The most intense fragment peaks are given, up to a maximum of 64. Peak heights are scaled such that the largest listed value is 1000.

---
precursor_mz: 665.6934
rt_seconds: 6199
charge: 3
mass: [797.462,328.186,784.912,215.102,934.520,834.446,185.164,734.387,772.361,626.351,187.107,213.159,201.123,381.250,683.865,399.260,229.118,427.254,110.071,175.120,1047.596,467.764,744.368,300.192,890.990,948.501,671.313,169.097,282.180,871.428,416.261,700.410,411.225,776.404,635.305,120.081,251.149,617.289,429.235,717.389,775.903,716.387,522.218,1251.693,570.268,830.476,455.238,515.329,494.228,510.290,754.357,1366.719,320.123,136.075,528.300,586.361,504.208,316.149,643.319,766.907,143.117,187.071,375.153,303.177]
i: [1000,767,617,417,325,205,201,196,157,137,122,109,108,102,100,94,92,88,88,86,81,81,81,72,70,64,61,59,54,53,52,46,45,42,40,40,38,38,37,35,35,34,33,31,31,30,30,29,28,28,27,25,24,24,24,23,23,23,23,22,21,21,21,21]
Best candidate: VDLVTTDGFLHPNAVLQR (prob. 99%)
Mods: none | Error: -0.1 ppm | Bond coverage: 16 of 17 | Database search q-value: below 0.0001 | Neutral mass: 1994.058 Da | Residues whose order the peaks leave open: G8-F9
Marked peaks:
y7 797.462
b3 328.186
y14++ 784.912
b2 215.102
y8 934.520
y15++ 834.446
internal LV-CO 185.164
y13++ 734.387
y11++ 626.351
a2 187.107
internal LV 213.159
internal VT 201.123
y12++ 683.865
a4 399.260
internal DL 229.118
b4 427.254
immonium H 110.071
y1 175.120
y9 1047.596
y8++ 467.764
a3 300.192
y16++ 890.990
y17++ 948.501
y3 416.261
y6 700.410
y14-NH3++ 776.404
immonium F 120.081
internal LH 251.149
internal DLVT 429.235
y14-H2O++ 775.903
y11 1251.693
internal GFLH 455.238
y4 515.329
b5-H2O 510.290
y12 1366.719
internal DGF 320.123
b5 528.300
y5 586.361
internal TTDG 375.153
y2 303.177

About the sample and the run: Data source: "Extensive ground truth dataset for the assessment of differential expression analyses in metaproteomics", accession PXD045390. Digestion of the proteins employed trypsin. Note that the data were acquired on Orbitrap Exploris 480 with HCD fragmentation.